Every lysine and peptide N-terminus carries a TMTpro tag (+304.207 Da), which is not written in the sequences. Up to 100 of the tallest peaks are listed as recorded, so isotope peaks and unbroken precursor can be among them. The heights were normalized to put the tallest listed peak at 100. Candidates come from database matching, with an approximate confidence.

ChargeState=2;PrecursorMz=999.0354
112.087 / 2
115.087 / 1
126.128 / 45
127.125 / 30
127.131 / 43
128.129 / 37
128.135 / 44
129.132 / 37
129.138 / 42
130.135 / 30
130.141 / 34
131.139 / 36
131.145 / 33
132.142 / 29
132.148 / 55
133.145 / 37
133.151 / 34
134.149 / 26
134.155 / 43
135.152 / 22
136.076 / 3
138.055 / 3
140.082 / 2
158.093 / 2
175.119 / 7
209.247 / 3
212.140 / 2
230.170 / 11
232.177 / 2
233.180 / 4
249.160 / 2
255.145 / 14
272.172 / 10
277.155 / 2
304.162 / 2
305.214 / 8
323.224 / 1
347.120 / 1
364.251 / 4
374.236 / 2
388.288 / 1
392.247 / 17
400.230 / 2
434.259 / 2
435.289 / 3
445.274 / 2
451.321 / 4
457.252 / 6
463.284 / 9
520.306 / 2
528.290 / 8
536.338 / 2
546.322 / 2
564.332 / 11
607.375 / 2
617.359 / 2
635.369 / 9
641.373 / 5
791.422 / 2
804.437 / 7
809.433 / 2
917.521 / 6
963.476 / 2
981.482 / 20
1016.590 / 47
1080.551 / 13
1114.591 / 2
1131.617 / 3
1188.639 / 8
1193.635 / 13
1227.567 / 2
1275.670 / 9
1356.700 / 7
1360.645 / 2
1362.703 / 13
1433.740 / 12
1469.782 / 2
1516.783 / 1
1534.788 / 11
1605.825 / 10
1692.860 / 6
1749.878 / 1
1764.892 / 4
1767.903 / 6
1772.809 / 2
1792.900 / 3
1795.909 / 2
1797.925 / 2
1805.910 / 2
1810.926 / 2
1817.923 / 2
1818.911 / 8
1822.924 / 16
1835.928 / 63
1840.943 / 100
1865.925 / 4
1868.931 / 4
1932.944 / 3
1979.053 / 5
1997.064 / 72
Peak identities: 175.119 = y1, 272.172 = y2, 400.230 = y3, 457.252 = y4, 528.290 = y5, 641.373 = y6, 804.437 = y7, 917.521 = y8, 1016.590 = y9, 1131.617 = y10, 1188.639 = y11, 1275.670 = y12, 1362.703 = y13, 1433.740 = y14, 1534.788 = y15, 1605.825 = y16, 392.247 = b1, 463.284 = b2, 564.332 = b3, 635.369 = b4, 809.433 = b6, 981.482 = b8, 1080.551 = b9, 1193.635 = b10, 1356.700 = b11, 1469.782 = b12, 158.093 = y1-NH3, 255.145 = y2-NH3, 1114.591 = y10-NH3, 1516.783 = y15-H2O, 445.274 = b2-H2O, 546.322 = b3-H2O, 617.359 = b4-H2O, 791.422 = b6-H2O, 963.476 = b8-H2O, 364.251 = a1, 435.289 = a2, 536.338 = a3, 607.375 = a4, 1997.064 = precursor, 249.160 = internal-LY-CO, 277.155 = internal-LY, 347.120 = internal-SSGD, 112.087 = imm(R-NH3), 136.076 = imm(Y), 305.214 = whole tag, 126.128 = tag reporter, 127.125 = tag reporter, 127.131 = tag reporter, 128.129 = tag reporter, 128.135 = tag reporter, 129.132 = tag reporter, 129.138 = tag reporter, 130.135 = tag reporter, 130.141 = tag reporter, 131.139 = tag reporter, 131.145 = tag reporter, 132.142 = tag reporter, 132.148 = tag reporter, 133.145 = tag reporter, 133.151 = tag reporter, 134.149 = tag reporter, 134.155 = tag reporter, 135.152 = tag reporter
Possible peptides: {"SATASSGDVLYIAGQPR": 0.99}
Chemical formula: C80[13C]7H142N22[15N]2O29; Monoisotopic mass: 1996.0550 Da; Precursor error: +0.6 ppm; Explained intensity: 79%; Protein: Integrin alpha-1 (ITGA1, P56199); Stretches of unproven order: none

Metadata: The sample derives from Homo sapiens. The digesting enzyme was trypsin. Which instrument? Q Exactive HF-X. Processing: isotope clusters collapsed and converted to charge 1; other peaks left as measured.